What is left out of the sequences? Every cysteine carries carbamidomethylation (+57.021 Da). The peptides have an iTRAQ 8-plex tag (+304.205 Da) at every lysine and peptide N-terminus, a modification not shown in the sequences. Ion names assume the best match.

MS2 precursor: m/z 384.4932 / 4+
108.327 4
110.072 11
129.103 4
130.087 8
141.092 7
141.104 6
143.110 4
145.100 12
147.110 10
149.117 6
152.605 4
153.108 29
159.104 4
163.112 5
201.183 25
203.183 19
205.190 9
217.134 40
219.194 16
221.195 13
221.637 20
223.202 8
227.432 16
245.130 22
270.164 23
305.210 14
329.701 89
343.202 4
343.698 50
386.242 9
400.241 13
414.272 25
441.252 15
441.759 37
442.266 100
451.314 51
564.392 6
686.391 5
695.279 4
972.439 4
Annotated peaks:
* 451.314 = y1 +K
* 564.392 = y2 +L
* 442.266 = b1 +H
* 221.637 = b1(2+)
* 270.164 = b2(2+) +P
* 686.391 = b3 +F
* 343.698 = b3(2+)
* 400.241 = b4(2+) +L
* 441.759 = b5-H2O(2+)
* 414.272 = a1
* 110.072 = imm H
* 305.210 = whole tag
Best hit: HPFLTALK
Confidence: 99%
Alternatives: none
PTMs: only the fixed ones; Mass error: -3.6 ppm; Intensity explained: 47%; Order not fixed by the main ion series: T5-A6

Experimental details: Sample origin: Capra hircus. Sample details: strain: Anhui white goat; material: ovary; itraq mix: prepubertal and pubertal ovaries. The digestion used trypsin. Acquired on Q Exactive HF.